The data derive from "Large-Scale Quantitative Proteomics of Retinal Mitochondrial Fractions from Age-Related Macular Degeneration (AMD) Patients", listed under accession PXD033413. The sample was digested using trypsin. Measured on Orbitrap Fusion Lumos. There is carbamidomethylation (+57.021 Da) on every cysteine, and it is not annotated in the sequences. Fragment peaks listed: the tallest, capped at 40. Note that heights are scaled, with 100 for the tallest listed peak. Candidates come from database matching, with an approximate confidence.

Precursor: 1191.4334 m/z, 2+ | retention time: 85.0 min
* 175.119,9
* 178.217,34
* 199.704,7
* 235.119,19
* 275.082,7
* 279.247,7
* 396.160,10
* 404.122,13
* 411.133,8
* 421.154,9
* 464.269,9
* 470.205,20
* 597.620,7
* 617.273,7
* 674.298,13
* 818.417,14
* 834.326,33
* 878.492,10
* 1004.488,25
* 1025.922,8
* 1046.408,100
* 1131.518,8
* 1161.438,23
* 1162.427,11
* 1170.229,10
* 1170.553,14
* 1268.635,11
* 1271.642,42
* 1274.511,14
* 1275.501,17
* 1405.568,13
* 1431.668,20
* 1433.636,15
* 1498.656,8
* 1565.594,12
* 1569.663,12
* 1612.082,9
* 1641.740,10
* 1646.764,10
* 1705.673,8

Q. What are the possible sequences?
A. YSYCNECMLDPDCGFCYK (confidence 0.99)

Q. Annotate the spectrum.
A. 470.205 y3, 617.273 y4, 674.298 y5, 834.326 y6, 1046.408 y8, 1161.438 y9, 1274.511 y10, 1405.568 y11, 1565.594 y12, 396.160 b3-H2O, 404.122 int. CNE, 411.133 int. SYC
Probably co-isolated: EWPYCSQCPAVWNGSGAVSAR, charge 2, m/z 1191.52; its peaks: 175.119 y1, 818.417 y9, 1004.488 y10, 1271.642 y13, 1646.764 y16